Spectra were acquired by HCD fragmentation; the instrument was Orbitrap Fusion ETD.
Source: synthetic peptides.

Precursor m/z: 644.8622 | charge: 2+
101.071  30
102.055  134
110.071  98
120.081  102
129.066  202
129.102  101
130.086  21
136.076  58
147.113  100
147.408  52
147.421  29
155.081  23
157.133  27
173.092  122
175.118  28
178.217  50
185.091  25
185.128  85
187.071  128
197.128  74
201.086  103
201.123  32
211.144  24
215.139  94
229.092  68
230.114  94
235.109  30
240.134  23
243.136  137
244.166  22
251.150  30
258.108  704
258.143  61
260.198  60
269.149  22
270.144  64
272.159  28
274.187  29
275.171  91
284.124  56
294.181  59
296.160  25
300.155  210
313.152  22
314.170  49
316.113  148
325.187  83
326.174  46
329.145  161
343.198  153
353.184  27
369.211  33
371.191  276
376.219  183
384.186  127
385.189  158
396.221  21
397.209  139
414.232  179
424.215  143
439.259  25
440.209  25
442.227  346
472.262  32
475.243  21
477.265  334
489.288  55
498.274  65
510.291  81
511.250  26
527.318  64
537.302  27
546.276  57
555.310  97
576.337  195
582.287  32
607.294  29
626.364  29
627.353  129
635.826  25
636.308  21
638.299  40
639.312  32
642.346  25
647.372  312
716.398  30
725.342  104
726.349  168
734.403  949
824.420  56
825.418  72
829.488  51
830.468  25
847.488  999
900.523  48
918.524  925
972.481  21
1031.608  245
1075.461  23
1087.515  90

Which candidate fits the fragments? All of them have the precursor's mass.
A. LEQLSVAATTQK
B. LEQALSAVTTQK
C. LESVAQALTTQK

LEQALSAVTTQK, choice B. The b and y ion matches total 7 for A, 14 for B and 5 for C.

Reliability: 99%
Fragment ions: {"Imm-Q": 101.071, "Imm-E": 102.055, "y1-H2O": 129.102, "y1-NH3": 130.086, "y1": 147.113, "internal AL-CO": 157.133, "internal AL": 185.128, "internal LS": 201.123, "a2": 215.139, "internal TQ": 230.114, "b2": 243.136, "internal EQ": 258.108, "y2-NH3": 258.143, "internal ALS": 272.159, "y2": 275.171, "internal EQA": 329.145, "a3": 343.198, "b3-H2O": 353.184, "b3": 371.191, "y3": 376.219, "a4": 414.232, "b4-H2O": 424.215, "b4": 442.227, "y4": 477.265, "a5": 527.318, "b5-H2O": 537.302, "b5": 555.310, "y5": 576.337, "b6": 642.346, "y6": 647.372, "y7-H2O": 716.398, "y7": 734.403, "y8-NH3": 830.468, "y8": 847.488, "y9-H2O": 900.523, "y9": 918.524}